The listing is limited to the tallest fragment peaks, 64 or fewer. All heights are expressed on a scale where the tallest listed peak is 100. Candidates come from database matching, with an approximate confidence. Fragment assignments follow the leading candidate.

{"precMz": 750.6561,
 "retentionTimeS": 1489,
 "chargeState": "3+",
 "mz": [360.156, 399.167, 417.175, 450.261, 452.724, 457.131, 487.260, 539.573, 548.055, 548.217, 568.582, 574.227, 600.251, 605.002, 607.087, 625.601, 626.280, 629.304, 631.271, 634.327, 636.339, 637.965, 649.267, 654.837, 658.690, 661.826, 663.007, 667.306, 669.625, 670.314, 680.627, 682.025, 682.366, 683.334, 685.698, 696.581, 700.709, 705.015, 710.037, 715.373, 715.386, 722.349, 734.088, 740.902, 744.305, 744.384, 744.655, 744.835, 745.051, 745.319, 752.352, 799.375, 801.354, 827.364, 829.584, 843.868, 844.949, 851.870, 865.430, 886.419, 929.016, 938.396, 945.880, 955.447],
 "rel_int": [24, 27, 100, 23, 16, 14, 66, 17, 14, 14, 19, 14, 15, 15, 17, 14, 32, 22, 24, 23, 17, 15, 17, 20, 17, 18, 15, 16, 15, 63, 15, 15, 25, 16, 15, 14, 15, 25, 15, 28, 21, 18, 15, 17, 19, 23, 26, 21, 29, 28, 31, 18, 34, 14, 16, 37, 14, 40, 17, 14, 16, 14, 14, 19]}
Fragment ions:
- y4, 487.26
- y5 +F, 634.33
- y7 +DH, 886.42
- y10(2+) +QDK, 629.30
- y13(2+) +NDD, 801.35
- y14(2+) +T, 851.87
- b3 +(-17.03)-QTF, 360.16
- b4 +G, 417.18
- b5 +M, 548.22
- b6 +T, 649.27
- b4-18, 399.17
- precursor-18(3+), 744.66
Top candidate: (-17.03)-QTFGMTNDDQDKDHFPTNR (0.90)
Formula: C94H136N28O35S; Calculated monoisotopic mass: 2248.9444 Da; Matched intensity: 29%; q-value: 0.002; Species: Cicer arietinum; Order taken from the database: Q1-F3, N7-D9, Q10-K12, D13-H14, P16-R19

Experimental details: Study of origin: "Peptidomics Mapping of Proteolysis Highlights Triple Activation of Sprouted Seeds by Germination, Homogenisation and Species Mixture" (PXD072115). Spectra from timsTOF Pro.